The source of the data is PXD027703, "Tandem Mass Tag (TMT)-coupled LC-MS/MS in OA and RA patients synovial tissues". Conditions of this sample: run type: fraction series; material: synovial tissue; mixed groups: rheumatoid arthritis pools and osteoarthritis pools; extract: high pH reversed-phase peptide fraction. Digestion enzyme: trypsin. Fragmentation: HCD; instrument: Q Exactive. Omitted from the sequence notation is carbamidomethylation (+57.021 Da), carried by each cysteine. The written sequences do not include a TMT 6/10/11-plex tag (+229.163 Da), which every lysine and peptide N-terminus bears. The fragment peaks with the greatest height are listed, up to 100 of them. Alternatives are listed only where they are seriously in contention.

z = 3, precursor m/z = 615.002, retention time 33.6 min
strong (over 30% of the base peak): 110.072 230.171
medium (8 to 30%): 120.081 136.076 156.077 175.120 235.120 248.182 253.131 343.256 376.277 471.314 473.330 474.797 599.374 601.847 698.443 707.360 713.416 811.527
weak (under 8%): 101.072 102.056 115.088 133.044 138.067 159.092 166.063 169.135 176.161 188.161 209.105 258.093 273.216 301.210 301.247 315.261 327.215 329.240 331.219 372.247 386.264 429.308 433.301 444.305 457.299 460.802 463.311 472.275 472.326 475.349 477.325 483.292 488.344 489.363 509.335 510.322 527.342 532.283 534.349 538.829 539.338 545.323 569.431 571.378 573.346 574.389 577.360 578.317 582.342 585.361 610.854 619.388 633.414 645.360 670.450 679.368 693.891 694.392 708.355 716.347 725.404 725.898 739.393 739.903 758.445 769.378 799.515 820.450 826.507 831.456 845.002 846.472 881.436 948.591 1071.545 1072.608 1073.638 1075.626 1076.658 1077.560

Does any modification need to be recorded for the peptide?
Nope.

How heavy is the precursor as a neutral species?
The calculation (m/z − 1.00728) × 3 returns 1841.984 Da.

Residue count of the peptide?
Residue count: 15.

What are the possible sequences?
LQQVLHAGSGPCLPH [0.99]

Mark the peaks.
101.072 imm Q, 110.072 imm H, 133.044 imm C(cam), 138.067 y1-H2O, 156.077 y1, 209.105 int. HA, 230.171 cleaved tag, 235.120 y2-H2O, 253.131 y2, 258.093 int. PC, 315.261 a1, 343.256 b1, 471.314 b2, 474.797 b6 2+, 538.829 b8 2+, 571.378 a3, 582.342 b9 2+, 599.374 b3, 601.847 b10-H2O 2+, 610.854 b10 2+, 670.450 a4, 698.443 b4, 739.393 b12 2+, 811.527 b5, 948.591 b6

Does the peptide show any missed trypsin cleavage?
No missed sites.

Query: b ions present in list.
b1, b2, b3, b4, b5, b6, b8, b9, b10 and b12.

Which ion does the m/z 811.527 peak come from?
The signal at m/z 811.527 is annotated b5: the first 5 residues (LQQVL), charge 1+.

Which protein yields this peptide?
Alpha-2-antiplasmin (SERPINF2, P08697), residues 132 to 146.